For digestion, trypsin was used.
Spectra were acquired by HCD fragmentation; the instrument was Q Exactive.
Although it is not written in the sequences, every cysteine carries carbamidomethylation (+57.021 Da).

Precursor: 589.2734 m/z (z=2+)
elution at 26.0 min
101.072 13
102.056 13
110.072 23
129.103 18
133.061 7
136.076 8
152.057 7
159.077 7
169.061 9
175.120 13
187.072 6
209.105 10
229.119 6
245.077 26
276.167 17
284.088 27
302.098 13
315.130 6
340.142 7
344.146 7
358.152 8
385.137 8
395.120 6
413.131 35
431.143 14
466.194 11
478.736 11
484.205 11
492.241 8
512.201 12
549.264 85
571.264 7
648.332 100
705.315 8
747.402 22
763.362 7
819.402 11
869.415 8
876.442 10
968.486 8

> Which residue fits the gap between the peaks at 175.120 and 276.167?
The spacing comes out at 101.047. That corresponds to threonine (T), residue mass 101.048.

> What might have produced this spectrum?
EGDEVVGSETR
Conf.: very strong

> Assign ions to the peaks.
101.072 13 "?"
102.056 13 "a1+"
110.072 23 "?"
129.103 18 "?"
133.061 7 "?"
136.076 8 "?"
152.057 7 "?"
159.077 7 "a2+"
169.061 9 "b2-H2O+"
175.120 13 "y1+"
187.072 6 "b2+"
209.105 10 "?"
229.119 6 "EV internal"
245.077 26 "DE internal"
276.167 17 "y2+"
284.088 27 "b3-H2O+"
302.098 13 "b3+"
315.130 6 "?"
340.142 7 "?"
344.146 7 "DEV internal"
358.152 8 "?"
385.137 8 "?"
395.120 6 "?"
413.131 35 "b4-H2O+"
431.143 14 "b4+"
466.194 11 "?"
478.736 11 "?"
484.205 11 "?"
492.241 8 "y4+"
512.201 12 "b5-H2O+"
549.264 85 "y5+"
571.264 7 "?"
648.332 100 "y6+"
705.315 8 "?"
747.402 22 "y7+"
763.362 7 "?"
819.402 11 "?"
869.415 8 "?"
876.442 10 "y8+"
968.486 8 "?"

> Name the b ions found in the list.
b2, b3 and b4.

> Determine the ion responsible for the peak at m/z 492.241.
The m/z 492.241 peak is y4+, meaning the last 4 residues (SETR), charge 1+.

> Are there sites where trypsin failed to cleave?
No.

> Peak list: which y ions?
y1, y2, y4, y5, y6, y7 and y8.